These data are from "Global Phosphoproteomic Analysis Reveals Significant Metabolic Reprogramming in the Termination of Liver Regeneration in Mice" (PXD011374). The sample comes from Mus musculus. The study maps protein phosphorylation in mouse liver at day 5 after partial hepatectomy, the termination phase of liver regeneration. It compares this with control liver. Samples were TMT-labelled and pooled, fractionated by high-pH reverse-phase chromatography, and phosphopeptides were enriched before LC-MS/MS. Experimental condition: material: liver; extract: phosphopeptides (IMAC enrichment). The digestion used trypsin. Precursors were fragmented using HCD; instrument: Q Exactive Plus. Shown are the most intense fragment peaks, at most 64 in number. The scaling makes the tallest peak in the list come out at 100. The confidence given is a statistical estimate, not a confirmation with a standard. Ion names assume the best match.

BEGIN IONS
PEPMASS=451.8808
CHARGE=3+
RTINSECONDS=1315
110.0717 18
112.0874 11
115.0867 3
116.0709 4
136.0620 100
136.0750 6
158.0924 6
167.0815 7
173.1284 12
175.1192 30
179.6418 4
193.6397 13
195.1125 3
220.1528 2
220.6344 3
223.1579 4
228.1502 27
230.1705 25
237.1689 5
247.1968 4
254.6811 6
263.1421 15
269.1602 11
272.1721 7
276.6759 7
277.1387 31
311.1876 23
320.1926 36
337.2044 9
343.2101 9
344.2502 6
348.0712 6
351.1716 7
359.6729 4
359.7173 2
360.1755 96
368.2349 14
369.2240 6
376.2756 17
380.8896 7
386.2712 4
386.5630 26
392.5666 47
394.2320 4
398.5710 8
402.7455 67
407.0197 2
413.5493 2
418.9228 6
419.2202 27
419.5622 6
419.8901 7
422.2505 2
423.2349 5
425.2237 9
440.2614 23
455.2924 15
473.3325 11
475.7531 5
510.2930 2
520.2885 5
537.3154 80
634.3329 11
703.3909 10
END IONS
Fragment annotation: y1 (175.1192) | y3 (343.2101) | y4 (440.2614) | y4++ (220.6344) | y5 (537.3154) | y5++ (269.1602) | b1 (386.2712) | b1++ (193.6397) | b2++ (277.1387) | y1-NH3 (158.0924) | y4-H2O (422.2505) | y4-NH3 (423.2349) | y5-NH3 (520.2885) | y7-H3PO4 (703.3909) | b2-H3PO4 (455.2924) | b2-H3PO4++ (228.1502) | b3-H3PO4++ (276.6759) | b4-H3PO4++ (360.1755) | precursor-H3PO4+++ (419.2202) | int PP (195.1125) | Imm-R-NH3 (112.0874) | tag ion (230.1705)
Assignment: (+229.16)-RS(+79.97)PS(+79.97)PPPAR, almost certain
Modified residues: a TMT 6/10/11-plex tag on the N-terminus, phosphorylation on S2 and phosphorylation on S4
Monoisotopic mass: 1352.6206 Da
Mass error: -0.0 ppm
Share of listed intensity explained: 45%
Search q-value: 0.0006
From protein: Serine/arginine repetitive matrix protein 1 (Srrm1, Q52KI8)
Residues: 560-568
Taxon: Mus musculus
Stretches of unproven order: P3-S4, P7-A8